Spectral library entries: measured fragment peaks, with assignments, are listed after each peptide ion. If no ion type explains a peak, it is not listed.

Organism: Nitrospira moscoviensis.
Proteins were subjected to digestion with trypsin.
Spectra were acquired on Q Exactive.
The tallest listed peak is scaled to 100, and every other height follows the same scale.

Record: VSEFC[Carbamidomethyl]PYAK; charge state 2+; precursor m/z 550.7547
84.04 20 immonium E-H2O
84.08 16 immonium K-NH3
102.05 39 immonium E
120.08 14 immonium F
129.10 25 y1-H2O
130.09 14 y1-NH3
133.04 26 immonium C(cam)
136.08 18 immonium Y
147.11 27 y1
159.11 61 a2
169.10 32 b2-H2O
187.11 26 b2
200.14 7 y2-H2O
218.15 28 y2
298.14 11 b3-H2O
332.16 23 int PYA
364.15 9 int SEF
381.21 10 y3
421.15 13 int C[Carbamidomethyl]PY
478.26 100 y4
524.18 11 int SEFC[Carbamidomethyl]
638.29 20 y5
785.36 21 y6
896.38 6 y7-H2O
914.40 10 y7
1001.42 15 y8
Confidence: almost certain

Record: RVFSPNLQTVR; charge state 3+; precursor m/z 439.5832
101.07 13 immonium Q
112.09 11 immonium R-NH3
120.08 66 b2-NH3²⁺
158.09 10 y1-NH3
175.12 65 y1
212.10 35 int PN
242.15 9 int LQ
256.18 9 b2
274.19 13 y2
325.19 11 int PNL
375.23 78 y3
403.24 22 b3
462.28 29 a4
472.26 28 b4-H2O
485.28 14 y4-H2O
486.27 22 y4-NH3
490.28 100 b4
503.29 48 y4
616.37 26 y5
673.37 15 a6
701.37 56 b6
814.45 8 b7
Confidence: almost certain